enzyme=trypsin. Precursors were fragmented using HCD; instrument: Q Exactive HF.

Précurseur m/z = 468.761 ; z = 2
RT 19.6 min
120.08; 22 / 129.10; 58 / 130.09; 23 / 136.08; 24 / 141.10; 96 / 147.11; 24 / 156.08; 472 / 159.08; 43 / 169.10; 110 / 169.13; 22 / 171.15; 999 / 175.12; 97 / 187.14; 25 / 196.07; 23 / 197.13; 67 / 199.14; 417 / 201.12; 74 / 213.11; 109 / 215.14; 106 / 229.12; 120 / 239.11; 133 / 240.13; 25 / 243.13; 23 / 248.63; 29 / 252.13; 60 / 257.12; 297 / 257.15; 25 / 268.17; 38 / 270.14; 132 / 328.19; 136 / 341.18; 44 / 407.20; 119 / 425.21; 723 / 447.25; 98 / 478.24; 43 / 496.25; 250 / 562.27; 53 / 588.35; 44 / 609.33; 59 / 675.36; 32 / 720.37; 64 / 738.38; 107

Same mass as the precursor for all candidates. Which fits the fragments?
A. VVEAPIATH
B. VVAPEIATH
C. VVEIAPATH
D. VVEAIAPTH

Option C. Series b and y, matched ions: 6 for A, 4 for B, 10 for C and 8 for D.

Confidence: very strong, 99%
Peak labels: 141.10 -> internal AP-CO, 156.08 -> y1, 169.10 -> internal AP, 171.15 -> a2, 199.14 -> b2, 201.12 -> internal VE-CO, 213.11 -> y4++, 215.14 -> internal EI-CO, 229.12 -> internal VE, 239.11 -> y2-H2O, 240.13 -> internal APA, 243.13 -> internal EI, 248.63 -> y5++, 252.13 -> internal PAT-H2O, 257.12 -> y2, 270.14 -> internal PAT, 328.19 -> b3, 341.18 -> internal APAT, 407.20 -> y4-H2O, 425.21 -> y4, 478.24 -> y5-H2O, 496.25 -> y5, 609.33 -> y6, 720.37 -> y7-H2O, 738.38 -> y7